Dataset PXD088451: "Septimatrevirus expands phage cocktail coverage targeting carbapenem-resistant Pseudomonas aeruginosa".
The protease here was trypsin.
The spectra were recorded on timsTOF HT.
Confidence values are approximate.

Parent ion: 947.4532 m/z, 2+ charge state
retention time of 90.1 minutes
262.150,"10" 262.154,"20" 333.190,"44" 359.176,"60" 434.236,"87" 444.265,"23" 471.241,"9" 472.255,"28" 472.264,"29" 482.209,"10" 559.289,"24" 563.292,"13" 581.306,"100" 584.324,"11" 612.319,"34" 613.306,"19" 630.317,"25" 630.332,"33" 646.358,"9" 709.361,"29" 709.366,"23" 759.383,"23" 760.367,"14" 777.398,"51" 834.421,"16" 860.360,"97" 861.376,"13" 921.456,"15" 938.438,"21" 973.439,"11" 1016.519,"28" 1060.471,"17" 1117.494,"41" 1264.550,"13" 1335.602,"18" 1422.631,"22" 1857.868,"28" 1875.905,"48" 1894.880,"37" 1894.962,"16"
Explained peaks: y2 +SR at 262.15, y3 +A at 333.19, y4 +T at 434.24, y5 +F at 581.31, y6 +Q at 709.36, y7 +C[Trioxidation] at 860.36, y8 +I at 973.44, y9 +S at 1060.47, y10 +G at 1117.49, y11 +F at 1264.55, y12 +A at 1335.60, y13 +S at 1422.63, b3 +MIN at 359.18, b4 +I at 472.26, b5 +S at 559.29, b6 +A at 630.33, b7 +F at 777.40, b8 +G at 834.42, b9 +S at 921.46, y5-H2O at 563.29, b6-H2O at 612.32, b6-NH3 at 613.31, b7-H2O at 759.38, b7-NH3 at 760.37, b10-H2O at 1016.52, a4 at 444.27, p-H2O^2 at 938.44
ID: MINISAFGSIC[Trioxidation]QFTASR
Posterior probability: 0.90
Modifications: trioxidation on C11
Error: +8.3 ppm
Explained intensity: 76%
Bonds covered: 13 of 16